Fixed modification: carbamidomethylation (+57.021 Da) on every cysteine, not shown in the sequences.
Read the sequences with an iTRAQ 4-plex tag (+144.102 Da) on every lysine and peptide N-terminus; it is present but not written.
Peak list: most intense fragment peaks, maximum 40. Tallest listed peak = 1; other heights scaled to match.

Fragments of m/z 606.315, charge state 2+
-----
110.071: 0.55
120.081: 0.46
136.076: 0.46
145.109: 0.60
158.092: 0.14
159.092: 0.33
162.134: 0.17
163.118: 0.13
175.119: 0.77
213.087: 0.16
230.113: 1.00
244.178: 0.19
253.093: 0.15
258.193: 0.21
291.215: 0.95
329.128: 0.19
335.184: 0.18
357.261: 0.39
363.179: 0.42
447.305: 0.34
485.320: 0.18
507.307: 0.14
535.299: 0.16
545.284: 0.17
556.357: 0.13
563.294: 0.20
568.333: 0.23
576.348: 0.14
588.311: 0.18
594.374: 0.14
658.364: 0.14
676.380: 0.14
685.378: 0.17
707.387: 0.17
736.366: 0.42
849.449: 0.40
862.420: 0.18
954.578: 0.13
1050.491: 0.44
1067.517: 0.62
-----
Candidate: W[+31.9898]ISIMTER (prob. 90%)
Modified residues: dioxidation on W1; Calculated monoisotopic mass: 1210.6138 Da; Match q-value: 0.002; Protein's organism: Mus musculus
Fragment matches: 175.119 = y1+, 736.366 = y6+, 849.449 = y7+, 363.179 = b1+, 563.294 = b3+, 676.380 = b4+, 158.092 = y1-NH3+, 545.284 = b3-H2O+, 658.364 = b4-H2O+, 335.184 = a1+, 535.299 = a3+, 159.092 = imm(W), 145.109 = whole tag

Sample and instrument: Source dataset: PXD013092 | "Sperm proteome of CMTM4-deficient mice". The material is from Mus musculus. Sample details: material: sperm; itraq mix: Cmtm4 knockout and wild type. The proteins underwent trypsin digestion. Analysis was carried out on Q Exactive.